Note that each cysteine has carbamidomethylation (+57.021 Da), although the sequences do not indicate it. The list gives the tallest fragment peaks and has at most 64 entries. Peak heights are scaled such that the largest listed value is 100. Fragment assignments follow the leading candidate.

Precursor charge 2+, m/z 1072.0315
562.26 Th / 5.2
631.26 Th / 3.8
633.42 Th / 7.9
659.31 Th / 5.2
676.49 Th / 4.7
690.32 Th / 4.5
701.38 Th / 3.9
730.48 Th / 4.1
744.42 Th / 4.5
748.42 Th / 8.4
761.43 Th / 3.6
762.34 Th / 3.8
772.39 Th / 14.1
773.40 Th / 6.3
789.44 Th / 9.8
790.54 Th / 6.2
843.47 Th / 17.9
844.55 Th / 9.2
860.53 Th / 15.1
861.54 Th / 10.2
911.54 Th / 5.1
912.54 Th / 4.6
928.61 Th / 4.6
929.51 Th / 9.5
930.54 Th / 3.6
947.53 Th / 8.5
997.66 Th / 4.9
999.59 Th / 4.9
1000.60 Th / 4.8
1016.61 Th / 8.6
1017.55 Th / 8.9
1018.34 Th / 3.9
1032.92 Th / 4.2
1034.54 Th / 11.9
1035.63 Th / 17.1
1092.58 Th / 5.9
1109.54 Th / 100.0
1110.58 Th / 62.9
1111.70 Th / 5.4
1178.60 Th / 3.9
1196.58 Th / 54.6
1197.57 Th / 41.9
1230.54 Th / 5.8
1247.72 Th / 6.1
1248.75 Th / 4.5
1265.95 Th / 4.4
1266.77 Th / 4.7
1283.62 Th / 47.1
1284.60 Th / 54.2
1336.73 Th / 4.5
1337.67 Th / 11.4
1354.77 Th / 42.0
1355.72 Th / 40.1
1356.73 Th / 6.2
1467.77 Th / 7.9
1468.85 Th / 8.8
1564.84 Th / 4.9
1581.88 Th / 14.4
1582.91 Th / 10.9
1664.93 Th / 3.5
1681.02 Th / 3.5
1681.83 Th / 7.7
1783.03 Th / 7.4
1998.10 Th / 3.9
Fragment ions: 562.26: b5, 633.42: y6, 659.31: b6-NH3, 676.49: b6, 730.48: y7-H2O, 748.42: y7, 761.43: a7, 772.39: b7-NH3, 773.40: b7-NH3 isotope, 789.44: b7, 790.54: b7 isotope, 843.47: b8-NH3, 844.55: b8-NH3 isotope, 860.53: b8, 861.54: b8 isotope, 911.54: y8, 929.51: b9-H2O, 947.53: b9, 1016.61: b10-H2O, 1017.55: b10-NH3, 1034.54: b10, 1092.58: y10-NH3, 1109.54: y10, 1110.58: y10 isotope, 1178.60: y11-H2O, 1196.58: y11, 1197.57: y11 isotope, 1283.62: y12, 1336.73: y13-H2O, 1337.67: y13-NH3, 1354.77: y13, 1355.72: y13 isotope, 1467.77: y14, 1468.85: y14 isotope, 1564.84: y15-NH3, 1581.88: y15, 1582.91: y15 isotope, 1681.02: y16
Call: GYEIVNLASSPTYDSLASQK, probability 99%
Modifications: none | Chemical formula: C94H147N23O34 | Precursor mass error: +0.2 ppm | Share of listed intensity explained: 78% | Bonds covered: 10 of 19 | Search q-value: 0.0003 | From protein: Uncharacterized protein (mhp279, Q601C3) | Protein's organism: Mesomycoplasma hyopneumoniae

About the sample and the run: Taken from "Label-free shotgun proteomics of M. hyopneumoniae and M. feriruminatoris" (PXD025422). Species listed for the study: Mesomycoplasma hyopneumoniae 232 and Mycoplasma feriruminatoris. Sample conditions: strain: 232; material: cells; medium: Hayflick medium without glucose with 0.5% sodium pyruvate; time: 48 h growth. Digestion of the proteins employed trypsin. Spectra were recorded on LTQ Orbitrap Velos using CID fragmentation. Fragment m/z values are accurate only to about 0.5.